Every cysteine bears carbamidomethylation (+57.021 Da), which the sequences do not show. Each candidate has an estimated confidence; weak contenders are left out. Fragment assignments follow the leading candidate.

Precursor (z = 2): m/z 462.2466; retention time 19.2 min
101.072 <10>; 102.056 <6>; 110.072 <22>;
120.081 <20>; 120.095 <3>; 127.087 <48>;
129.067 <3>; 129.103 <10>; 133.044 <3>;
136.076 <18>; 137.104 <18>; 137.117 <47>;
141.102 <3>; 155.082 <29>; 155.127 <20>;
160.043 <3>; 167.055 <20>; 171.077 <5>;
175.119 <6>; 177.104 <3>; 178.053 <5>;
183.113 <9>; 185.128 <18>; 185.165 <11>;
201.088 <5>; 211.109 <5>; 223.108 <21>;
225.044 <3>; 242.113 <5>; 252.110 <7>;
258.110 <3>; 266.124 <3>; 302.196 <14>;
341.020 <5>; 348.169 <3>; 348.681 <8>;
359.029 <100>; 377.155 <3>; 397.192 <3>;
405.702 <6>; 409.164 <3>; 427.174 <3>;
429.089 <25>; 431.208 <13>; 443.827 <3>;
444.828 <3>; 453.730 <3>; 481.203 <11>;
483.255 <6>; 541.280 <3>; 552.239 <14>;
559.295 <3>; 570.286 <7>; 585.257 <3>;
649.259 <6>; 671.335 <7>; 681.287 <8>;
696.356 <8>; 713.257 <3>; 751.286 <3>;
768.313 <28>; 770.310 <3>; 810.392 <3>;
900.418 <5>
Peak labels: y1 = 155.127, y2 = 302.196, y4 = 559.295, y5 = 696.356, y5(2+) = 348.681, y6 = 810.392, y6(2+) = 405.702, y1-H2O = 137.117, y4-H2O = 541.280, y6-NH3(2+) = 397.192, b2-NH3 = 211.109, b3-NH3 = 348.169, p-NH3(2+) = 453.730, immonium Q = 101.072, immonium E = 102.056, immonium H = 110.072, immonium F = 120.081
Interpretation: LNHQEFK(+8)
Assignment confidence: 0.80
Observed mass: 922.479 Da

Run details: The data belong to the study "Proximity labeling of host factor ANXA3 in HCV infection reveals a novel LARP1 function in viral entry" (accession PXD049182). Sample details: organism: Homo sapiens; hepatitis C virus; strain: Huh7.5; material: cell lysate streptavidin pull-down; extract: biotinylated proteins, streptavidin enrichment, in-gel trypsin digest. Enzyme: trypsin. Instrument used: Q Exactive. Fragmentation used: HCD.